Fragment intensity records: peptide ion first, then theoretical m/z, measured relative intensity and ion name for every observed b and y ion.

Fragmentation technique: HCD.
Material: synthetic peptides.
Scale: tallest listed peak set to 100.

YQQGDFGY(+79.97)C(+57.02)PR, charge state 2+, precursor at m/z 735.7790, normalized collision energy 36
(175.119, 16) "y1"
(272.172, 27) "y2"
(292.129, 53) "b2"
(420.188, 4) "b3"
(432.202, 19) "y3"
(440.165, 6) "y6++"
(675.232, 19) "y4"
(732.253, 83) "y5"
(879.322, 100) "y6"
(994.349, 23) "y7"
(1051.370, 76) "y8"
(1179.429, 3) "y9"

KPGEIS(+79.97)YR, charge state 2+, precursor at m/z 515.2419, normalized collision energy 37
(175.119, 84) "y1"
(226.155, 53) "b2"
(283.176, 5) "b3"
(338.182, 100) "y2"
(412.219, 3) "b4"
(451.194, 12) "y7++"
(505.181, 4) "y3"
(525.303, 5) "b5"
(901.382, 17) "y7"

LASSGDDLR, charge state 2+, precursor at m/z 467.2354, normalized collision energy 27
(175.119, 2) "y1"
(185.128, 36) "b2"
(272.160, 4) "b3"
(288.203, 21) "y2"
(331.659, 2) "y6++"
(375.175, 4) "y7++"
(403.230, 4) "y3"
(518.257, 3) "y4"
(575.278, 17) "y5"
(662.310, 18) "y6"
(749.342, 100) "y7"
(820.380, 28) "y8"

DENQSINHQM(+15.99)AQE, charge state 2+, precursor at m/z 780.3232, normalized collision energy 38
(148.060, 15) "y1"
(245.077, 100) "b2"
(276.119, 17) "y2"
(359.120, 41) "b3"
(469.702, 3) "b8++"
(487.178, 14) "b4"
(537.238, 1) "y9++"
(574.210, 14) "b5"
(607.249, 3) "b10++"
(622.250, 4) "y5"
(687.294, 1) "b6"
(759.309, 9) "y6"
(873.352, 6) "y7"
(938.396, 11) "b8"
(986.436, 3) "y8"
(1066.455, 13) "b9"
(1073.468, 6) "y9"
(1213.490, 4) "b10"
(1284.527, 2) "b11"

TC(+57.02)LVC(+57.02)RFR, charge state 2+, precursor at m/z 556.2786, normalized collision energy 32
(175.119, 55) "y1"
(262.086, 100) "b2"
(319.663, 2) "y4++"
(322.187, 21) "y2"
(369.197, 7) "y5++"
(375.170, 45) "b3"
(425.739, 22) "y6++"
(474.238, 8) "b4"
(478.288, 4) "y3"
(505.755, 32) "y7++"
(638.319, 15) "y4"
(737.388, 12) "y5"
(790.370, 19) "b6"
(850.472, 12) "y6"
(937.438, 15) "b7"

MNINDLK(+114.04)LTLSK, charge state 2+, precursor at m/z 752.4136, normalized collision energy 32
(147.113, 16) "y1"
(234.145, 37) "y2"
(246.091, 100) "b2"
(347.229, 13) "y3"
(359.175, 14) "b3"
(448.277, 30) "y4"
(561.361, 38) "y5"
(588.245, 7) "b5"
(629.872, 10) "y10++"
(686.893, 8) "y11++"
(701.329, 7) "b6"
(803.499, 25) "y6"
(916.583, 32) "y7"
(1031.609, 32) "y8"
(1145.652, 84) "y9"
(1258.737, 26) "y10"

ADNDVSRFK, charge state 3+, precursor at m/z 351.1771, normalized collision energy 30
(147.113, 10) "y1"
(187.071, 16) "b2"
(269.161, 7) "y4++"
(294.181, 8) "y2"
(318.695, 12) "y5++"
(376.208, 13) "y6++"
(433.230, 11) "y7++"
(450.282, 9) "y3"
(490.743, 14) "y8++"
(537.314, 100) "y4"
(636.383, 49) "y5"
(751.410, 44) "y6"

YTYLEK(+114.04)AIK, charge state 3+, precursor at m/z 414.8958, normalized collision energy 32
(147.113, 100) "y1"
(260.197, 42) "y2"
(265.118, 98) "b2"
(331.234, 58) "y3"
(408.253, 7) "y6++"
(428.182, 13) "b3"
(489.785, 4) "y7++"
(540.308, 1) "y8++"
(541.266, 2) "b4"
(573.372, 51) "y4"
(702.414, 76) "y5"
(815.499, 76) "y6"
(978.562, 6) "y7"

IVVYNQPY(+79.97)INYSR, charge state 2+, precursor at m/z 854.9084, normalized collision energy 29
(175.119, 7) "y1"
(213.160, 31) "b2"
(262.151, 2) "y2"
(312.228, 18) "b3"
(425.214, 2) "y3"
(496.716, 8) "y7++"
(539.257, 8) "y4"
(589.334, 3) "b5"
(617.766, 2) "y9++"
(699.298, 6) "y10++"
(717.393, 6) "b6"
(895.371, 2) "y6"
(992.424, 100) "y7"
(1234.525, 27) "y9"
(1397.589, 20) "y10"
(1496.657, 10) "y11"

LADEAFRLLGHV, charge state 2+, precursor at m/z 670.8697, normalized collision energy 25
(118.086, 5) "y1"
(185.128, 13) "b2"
(255.145, 35) "y2"
(300.155, 13) "b3"
(312.167, 59) "y3"
(425.251, 13) "y4"
(429.198, 8) "b4"
(521.296, 26) "y9++"
(538.335, 7) "y5"
(578.809, 33) "y10++"
(612.330, 100) "b11++"
(614.328, 25) "y11++"
(694.436, 9) "y6"
(803.405, 11) "b7"
(841.504, 19) "y7"
(912.541, 13) "y8"
(916.489, 10) "b8"
(1029.573, 41) "b9"
(1041.584, 10) "y9"
(1086.594, 37) "b10"
(1156.611, 18) "y10"

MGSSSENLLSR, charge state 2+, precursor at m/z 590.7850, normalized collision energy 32
(175.119, 9) "y1"
(189.069, 42) "b2"
(262.151, 32) "y2"
(276.101, 23) "b3"
(363.133, 2) "b4"
(375.235, 33) "y3"
(409.722, 3) "y7++"
(453.238, 2) "y8++"
(488.319, 17) "y4"
(496.754, 2) "y9++"
(602.362, 42) "y5"
(731.405, 39) "y6"
(806.335, 2) "b8"
(818.437, 68) "y7"
(905.469, 58) "y8"
(992.501, 49) "y9"
(1049.522, 100) "y10"

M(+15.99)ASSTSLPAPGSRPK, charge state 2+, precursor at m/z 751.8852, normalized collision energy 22
(219.080, 10) "b2"
(244.166, 5) "y2"
(306.112, 3) "b3"
(393.144, 2) "b4"
(494.192, 3) "b5"
(581.224, 3) "b6"
(630.306, 3) "b13++"
(641.373, 35) "y6"
(642.849, 10) "y13++"
(678.367, 2) "y14++"
(694.308, 22) "b7"
(712.410, 3) "y7"
(809.463, 100) "y8"
(862.398, 12) "b9"
(922.547, 8) "y9"
(1009.579, 11) "y10"
(1110.627, 4) "y11"
(1197.659, 5) "y12"
(1259.605, 4) "b13"
(1284.691, 3) "y13"